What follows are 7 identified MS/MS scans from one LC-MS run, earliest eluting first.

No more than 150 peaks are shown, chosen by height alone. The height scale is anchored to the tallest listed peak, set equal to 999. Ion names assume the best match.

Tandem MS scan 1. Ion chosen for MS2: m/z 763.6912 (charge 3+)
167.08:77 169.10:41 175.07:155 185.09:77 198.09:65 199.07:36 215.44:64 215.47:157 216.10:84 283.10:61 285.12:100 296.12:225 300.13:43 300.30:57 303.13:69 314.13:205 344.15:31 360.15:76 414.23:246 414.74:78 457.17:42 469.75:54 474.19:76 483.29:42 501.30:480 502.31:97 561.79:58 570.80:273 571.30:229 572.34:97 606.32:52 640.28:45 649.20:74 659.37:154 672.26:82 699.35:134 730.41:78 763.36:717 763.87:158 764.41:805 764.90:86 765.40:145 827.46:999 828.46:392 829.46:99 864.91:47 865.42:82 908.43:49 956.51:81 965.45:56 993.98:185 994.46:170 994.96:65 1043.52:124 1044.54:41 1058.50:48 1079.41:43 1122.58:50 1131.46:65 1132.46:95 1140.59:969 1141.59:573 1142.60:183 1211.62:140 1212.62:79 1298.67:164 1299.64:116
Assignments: 501.30 (y4); 572.34 (y5); 659.37 (y6); 730.41 (y7); 827.46 (y8); 414.23 (y8++); 956.51 (y9); 1043.52 (y10); 1140.59 (y11); 570.80 (y11++); 1211.62 (y12); 606.32 (y12++); 1298.67 (y13); 864.91 (y17++); 908.43 (y18++); 965.45 (y19++); 993.98 (y20++); 175.07 (b2); 303.13 (b3); 360.15 (b4); 474.19 (b5); 483.29 (y4-H2O); 469.75 (y9-H2O++); 1122.58 (y11-H2O); 561.79 (y11-H2O++); 285.12 (b3-H2O); 457.17 (b5-NH3); 1131.46 (b12-H2O); 1132.46 (b12-NH3); 167.08 (int PS-H2O); 169.10 (int AP); 185.09 (int PS); 198.09 (int SQ-H2O); 216.10 (int SQ); 296.12 (int PSE-H2O); 314.13 (int PSE); 344.15 (int NTQ); 414.74 (y8++ isotope); 502.31 (y4 isotope); 571.30 (y11++ isotope); 828.46 (y8 isotope); 829.46 (y8 2nd isotope); 865.42 (y17++ isotope); 1141.59 (y11 isotope); 1142.60 (y11 2nd isotope); 1212.62 (y12 isotope)
Interpretation: SSQGNSSNTQSAPSEPASAPKEK
Match confidence: high, 99%

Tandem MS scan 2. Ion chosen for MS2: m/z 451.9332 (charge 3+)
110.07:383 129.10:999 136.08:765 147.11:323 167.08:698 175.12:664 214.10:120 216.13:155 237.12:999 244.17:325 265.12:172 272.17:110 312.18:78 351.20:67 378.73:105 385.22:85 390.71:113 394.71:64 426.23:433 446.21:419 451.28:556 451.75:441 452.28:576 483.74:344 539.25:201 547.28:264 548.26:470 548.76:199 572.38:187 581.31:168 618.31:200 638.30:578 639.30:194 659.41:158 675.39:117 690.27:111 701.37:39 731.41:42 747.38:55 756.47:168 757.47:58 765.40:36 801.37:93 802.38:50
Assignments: 147.11 (y1); 244.17 (y2); 572.38 (y5); 659.41 (y6); 756.47 (y7); 378.73 (y7++); 129.10 (y1-H2O); 581.31 (b5-NH3); 765.40 (b7-NH3); 757.47 (y7 isotope)
Interpretation: KLNNQPSLSKPK
Match confidence: fairly high, 90%

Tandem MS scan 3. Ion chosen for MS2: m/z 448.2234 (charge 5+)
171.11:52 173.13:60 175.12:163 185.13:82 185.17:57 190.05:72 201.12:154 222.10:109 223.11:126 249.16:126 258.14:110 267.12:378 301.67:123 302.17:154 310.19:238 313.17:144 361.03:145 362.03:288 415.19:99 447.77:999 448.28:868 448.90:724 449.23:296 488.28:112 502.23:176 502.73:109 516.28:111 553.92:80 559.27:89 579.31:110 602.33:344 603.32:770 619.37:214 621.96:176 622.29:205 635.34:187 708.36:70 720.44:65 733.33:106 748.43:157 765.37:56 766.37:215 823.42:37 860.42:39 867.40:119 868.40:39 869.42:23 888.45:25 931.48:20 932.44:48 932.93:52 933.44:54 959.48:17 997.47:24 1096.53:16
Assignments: 516.28 (y9++); 415.19 (b3); 502.23 (b4); 867.40 (b7); 553.92 (b14+++); 932.44 (b16++); 621.96 (b16+++); 258.14 (y2-NH3); 622.29 (b16+++ isotope); 868.40 (b7 isotope)
Interpretation: REESIHDHAMERPAFGVQK
Match confidence: fairly high, 90%

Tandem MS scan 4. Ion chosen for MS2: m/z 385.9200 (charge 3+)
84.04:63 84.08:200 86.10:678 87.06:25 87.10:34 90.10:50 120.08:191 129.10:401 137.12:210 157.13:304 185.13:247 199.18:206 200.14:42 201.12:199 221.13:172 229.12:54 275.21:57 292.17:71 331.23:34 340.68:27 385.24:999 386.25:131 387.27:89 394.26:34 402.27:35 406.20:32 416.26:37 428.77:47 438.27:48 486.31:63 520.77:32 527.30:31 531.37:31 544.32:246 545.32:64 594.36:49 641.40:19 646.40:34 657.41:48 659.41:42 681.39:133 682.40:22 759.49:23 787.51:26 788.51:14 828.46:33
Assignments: 275.21 (y2); 659.41 (y6); 787.51 (y7); 394.26 (y7++); 486.31 (y9++); 185.13 (b2); 129.10 (y1-H2O); 641.40 (y6-H2O); 157.13 (a2); 84.04 (imm(E-H2O)); 84.08 (imm(K-NH3)); 86.10 (imm(L/I)); 87.10 (imm(L/I) isotope); 788.51 (y7 isotope)
Interpretation: ALALKEALAKK
Match confidence: fairly high, 90%
Probable second peptide in the scan: VETFSGVYKK/3 at m/z 386.54, with 229.12 (b2); 438.27 (y3); 594.36 (y5); 681.39 (y6); 828.46 (y7)

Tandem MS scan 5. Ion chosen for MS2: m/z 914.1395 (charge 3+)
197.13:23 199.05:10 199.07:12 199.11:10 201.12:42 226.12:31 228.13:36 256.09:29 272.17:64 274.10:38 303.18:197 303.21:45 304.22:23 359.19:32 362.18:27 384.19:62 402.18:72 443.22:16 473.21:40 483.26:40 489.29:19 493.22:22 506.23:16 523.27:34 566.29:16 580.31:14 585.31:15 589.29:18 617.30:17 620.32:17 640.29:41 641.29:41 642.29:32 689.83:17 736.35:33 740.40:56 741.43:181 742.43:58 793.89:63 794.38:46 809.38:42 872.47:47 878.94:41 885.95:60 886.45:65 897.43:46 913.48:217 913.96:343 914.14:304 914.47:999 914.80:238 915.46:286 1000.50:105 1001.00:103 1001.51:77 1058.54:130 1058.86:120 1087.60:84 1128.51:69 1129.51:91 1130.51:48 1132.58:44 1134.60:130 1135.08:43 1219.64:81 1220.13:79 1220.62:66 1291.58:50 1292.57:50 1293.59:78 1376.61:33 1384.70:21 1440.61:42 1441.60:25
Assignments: 303.18 (y2); 741.43 (y6); 1384.70 (y12); 201.12 (b3++); 585.31 (b5); 1219.64 (b11); 793.89 (b14++); 1000.50 (b18++); 914.14 (parent+++); 742.43 (y6 isotope); 794.38 (b14++ isotope); 1001.00 (b18++ isotope); 1001.51 (b18++ 2nd isotope)
Interpretation: MLRSPTLYGISHDDLKGDPLLDQR
Match confidence: fairly high, 90%

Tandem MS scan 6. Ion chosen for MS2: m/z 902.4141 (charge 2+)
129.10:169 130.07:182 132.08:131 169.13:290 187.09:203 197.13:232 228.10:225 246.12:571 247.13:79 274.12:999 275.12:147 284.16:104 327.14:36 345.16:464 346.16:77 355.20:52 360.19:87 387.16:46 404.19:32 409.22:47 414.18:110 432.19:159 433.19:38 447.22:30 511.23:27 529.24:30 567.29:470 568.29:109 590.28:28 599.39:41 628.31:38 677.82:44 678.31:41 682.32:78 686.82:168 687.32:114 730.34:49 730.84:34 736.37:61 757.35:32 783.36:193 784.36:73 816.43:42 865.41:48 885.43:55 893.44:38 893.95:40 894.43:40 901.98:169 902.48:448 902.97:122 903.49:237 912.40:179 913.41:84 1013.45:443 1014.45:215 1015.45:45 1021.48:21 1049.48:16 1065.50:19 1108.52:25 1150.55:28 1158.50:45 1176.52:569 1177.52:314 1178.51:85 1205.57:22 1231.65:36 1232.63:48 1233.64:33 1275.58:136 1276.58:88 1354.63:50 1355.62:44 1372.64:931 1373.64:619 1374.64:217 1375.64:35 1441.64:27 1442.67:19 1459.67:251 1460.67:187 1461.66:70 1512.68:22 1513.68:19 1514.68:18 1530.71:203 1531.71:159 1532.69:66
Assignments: 409.22 (y3); 567.29 (y5); 682.32 (y6); 783.36 (y7); 912.40 (y8); 1013.45 (y9); 1176.52 (y10); 1275.58 (y11); 1372.64 (y12); 686.82 (y12++); 1459.67 (y13); 730.34 (y13++); 1530.71 (y14); 274.12 (b2); 345.16 (b3); 432.19 (b4); 529.24 (b5); 628.31 (b6); 1158.50 (y10-H2O); 1354.63 (y12-H2O); 677.82 (y12-H2O++); 327.14 (b3-H2O); 414.18 (b4-H2O); 511.23 (b5-H2O); 246.12 (a2); 404.19 (a4); 169.13 (int PV-CO); 197.13 (int PV); 284.16 (int SPV); 355.20 (int ASPV); 360.19 (int PVY); 447.22 (int SPVY); 590.28 (int PVYTE); 247.13 (a2 isotope); 275.12 (b2 isotope); 346.16 (b3 isotope); 433.19 (b4 isotope); 568.29 (y5 isotope); 687.32 (y12++ isotope); 730.84 (y13++ isotope); 784.36 (y7 isotope); 913.41 (y8 isotope); 1014.45 (y9 isotope); 1015.45 (y9 2nd isotope); 1177.52 (y10 isotope); 1178.51 (y10 2nd isotope); 1276.58 (y11 isotope); 1355.62 (y12-H2O isotope); 1373.64 (y12 isotope); 1374.64 (y12 2nd isotope); 1375.64 (y12 3rd isotope); 1460.67 (y13 isotope); 1461.66 (y13 2nd isotope); 1531.71 (y14 isotope)
Interpretation: SWASPVYTETDGTFSR
Match confidence: high, 99%

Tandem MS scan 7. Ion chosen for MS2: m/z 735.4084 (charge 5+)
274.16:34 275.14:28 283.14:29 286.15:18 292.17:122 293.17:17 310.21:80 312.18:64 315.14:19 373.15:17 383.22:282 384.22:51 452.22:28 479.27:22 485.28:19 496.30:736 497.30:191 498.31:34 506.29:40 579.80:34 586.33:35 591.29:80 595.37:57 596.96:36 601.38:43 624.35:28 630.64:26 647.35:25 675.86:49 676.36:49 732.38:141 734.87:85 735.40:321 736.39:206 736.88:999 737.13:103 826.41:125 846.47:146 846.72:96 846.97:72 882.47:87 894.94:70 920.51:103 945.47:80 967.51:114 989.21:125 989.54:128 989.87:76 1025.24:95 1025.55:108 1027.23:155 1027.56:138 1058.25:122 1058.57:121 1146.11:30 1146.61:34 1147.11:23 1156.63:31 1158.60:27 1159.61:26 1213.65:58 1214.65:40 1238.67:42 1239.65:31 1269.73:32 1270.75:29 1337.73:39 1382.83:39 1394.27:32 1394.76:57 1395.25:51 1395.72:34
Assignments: 312.18 (y2); 383.22 (y3); 496.30 (y4); 595.37 (y5); 967.51 (y9); 1213.65 (y11); 675.86 (y12++); 1146.11 (y21++); 292.17 (b2); 1269.73 (b11); 1382.83 (b12); 479.27 (y4-NH3); 274.16 (b2-H2O); 275.14 (b2-NH3); 485.28 (b4-NH3); 286.15 (int VW); 310.21 (int PIV); 315.14 (int WQ); 373.15 (int SGNN); 624.35 (int PIVWQ); 293.17 (b2 isotope); 384.22 (y3 isotope); 497.30 (y4 isotope); 498.31 (y4 2nd isotope); 676.36 (y12++ isotope); 1146.61 (y21++ isotope); 1147.11 (y21++ 2nd isotope); 1214.65 (y11 isotope)
Interpretation: KYPIVWQGLLALKNDTAAVQLHFVSGNNVLAHR
Match confidence: fairly high, 90%

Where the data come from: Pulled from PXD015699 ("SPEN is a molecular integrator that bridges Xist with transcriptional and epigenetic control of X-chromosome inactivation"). Organism(s): Mus musculus. Conditions of this sample: material: nuclear extract; extract: GFP-trap immunoprecipitate. The sample was digested using trypsin. Mass spectrometer Q Exactive HF-X, fragmentation HCD.